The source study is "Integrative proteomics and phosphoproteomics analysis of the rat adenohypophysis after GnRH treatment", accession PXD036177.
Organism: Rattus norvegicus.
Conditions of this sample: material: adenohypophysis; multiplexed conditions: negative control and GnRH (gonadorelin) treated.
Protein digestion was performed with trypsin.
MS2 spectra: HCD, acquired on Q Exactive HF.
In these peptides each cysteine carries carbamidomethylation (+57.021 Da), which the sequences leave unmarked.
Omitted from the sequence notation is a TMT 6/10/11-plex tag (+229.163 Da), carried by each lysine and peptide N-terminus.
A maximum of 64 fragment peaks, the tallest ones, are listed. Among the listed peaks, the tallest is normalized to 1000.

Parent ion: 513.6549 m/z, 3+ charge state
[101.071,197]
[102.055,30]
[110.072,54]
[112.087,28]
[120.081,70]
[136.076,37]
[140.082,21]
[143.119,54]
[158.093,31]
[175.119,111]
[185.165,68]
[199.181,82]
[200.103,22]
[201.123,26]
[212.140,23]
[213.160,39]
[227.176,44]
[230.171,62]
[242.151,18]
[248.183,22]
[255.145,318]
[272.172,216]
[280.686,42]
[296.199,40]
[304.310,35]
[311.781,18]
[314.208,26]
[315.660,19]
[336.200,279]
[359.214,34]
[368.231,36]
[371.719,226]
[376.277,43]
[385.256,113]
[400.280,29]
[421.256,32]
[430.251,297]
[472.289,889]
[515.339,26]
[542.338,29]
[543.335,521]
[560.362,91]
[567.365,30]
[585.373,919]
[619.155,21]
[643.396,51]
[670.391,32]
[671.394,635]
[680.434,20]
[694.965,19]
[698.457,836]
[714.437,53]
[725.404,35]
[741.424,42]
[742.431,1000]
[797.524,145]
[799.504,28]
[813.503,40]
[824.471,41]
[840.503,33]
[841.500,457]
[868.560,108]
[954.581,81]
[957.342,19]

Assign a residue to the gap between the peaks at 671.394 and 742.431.
The gap is 71.037, which matches alanine (A), residue mass 71.037.

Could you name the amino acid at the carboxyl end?
Arginine (R).

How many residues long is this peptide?
12 residues.

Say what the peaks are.
175.119 (y1 +R) | 272.172 (y2 +P) | 385.256 (y3 +L) | 472.289 (y4 +S) | 585.373 (y5 +L) | 698.457 (y6 +I) | 797.524 (y7 +V) | 868.560 (y8 +A) | 359.214 (b1 +E) | 430.251 (b2 +A) | 543.335 (b3 +L) | 671.394 (b4 +Q) | 742.431 (b5 +A) | 841.500 (b6 +V) | 954.581 (b7 +I) | 158.093 (y1-NH3) | 255.145 (y2-NH3) | 368.231 (y3-NH3) | 567.365 (y5-H2O) | 725.404 (b5-NH3) | 824.471 (b6-NH3) | 515.339 (a3) | 643.396 (a4) | 714.437 (a5) | 813.503 (a6) | 185.165 (int. VI-CO) | 199.181 (int. IL-CO) | 200.103 (int. QA) | 201.123 (int. LS) | 213.160 (int. VI) | 227.176 (int. IL) | 242.151 (int. LQ) | 296.199 (int. ILS-H2O) | 314.208 (int. ILS) | 101.071 (immonium Q) | 102.055 (immonium E) | 112.087 (immonium R-NH3) | 230.171 (cleaved tag)

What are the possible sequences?
EALQAVILSLPR
Assignment confidence: near certain

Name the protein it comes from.
IQ motif and SEC7 domain-containing protein 3 (Iqsec3, Q76M68), residues 622 to 633.

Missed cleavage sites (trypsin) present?
Count: 0.

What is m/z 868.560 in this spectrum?
At m/z 868.560: y8, corresponding to the last 8 residues (AVILSLPR), charge 1+.